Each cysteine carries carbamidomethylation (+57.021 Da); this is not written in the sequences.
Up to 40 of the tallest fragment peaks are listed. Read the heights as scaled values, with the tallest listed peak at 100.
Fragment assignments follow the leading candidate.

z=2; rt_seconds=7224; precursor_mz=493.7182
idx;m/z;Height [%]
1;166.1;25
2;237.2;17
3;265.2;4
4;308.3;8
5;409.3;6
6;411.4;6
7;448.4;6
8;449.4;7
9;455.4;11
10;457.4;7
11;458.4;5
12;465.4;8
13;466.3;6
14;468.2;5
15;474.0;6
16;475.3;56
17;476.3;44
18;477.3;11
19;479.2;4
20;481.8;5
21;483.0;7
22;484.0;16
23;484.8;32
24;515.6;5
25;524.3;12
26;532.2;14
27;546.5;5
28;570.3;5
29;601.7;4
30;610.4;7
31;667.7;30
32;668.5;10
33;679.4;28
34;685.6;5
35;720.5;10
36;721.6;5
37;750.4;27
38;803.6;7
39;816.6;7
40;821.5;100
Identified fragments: 166.1 = y1, 237.2 = y2, 308.3 = y3, 455.4 = y4, 484.8 = p-H2O(2+), 532.2 = b5, 570.3 = y5, 679.4 = b6, 750.4 = b7, 821.5 = b8
Leading candidate: AVMDDFAAF - 99%
PTMs: none | Theoretical neutral mass: 985.4215 Da | Neutral mass: 985.422 Da | Cleavage: one end was not made by the enzyme | Order not shown by the fragments: A1-D4

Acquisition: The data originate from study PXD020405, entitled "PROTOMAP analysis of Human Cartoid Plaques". The sample under study is from Homo sapiens. Sample conditions: material: carotid atherosclerotic plaque tissue; clinical group: carotid atherosclerosis; method: SDS-PAGE in-gel tryptic digest, label-free LC-MS/MS; fraction: gel band 9. The proteins had been digested by trypsin. Fragmentation by CID. MS2 resolution: low (0.5 m/z tolerance).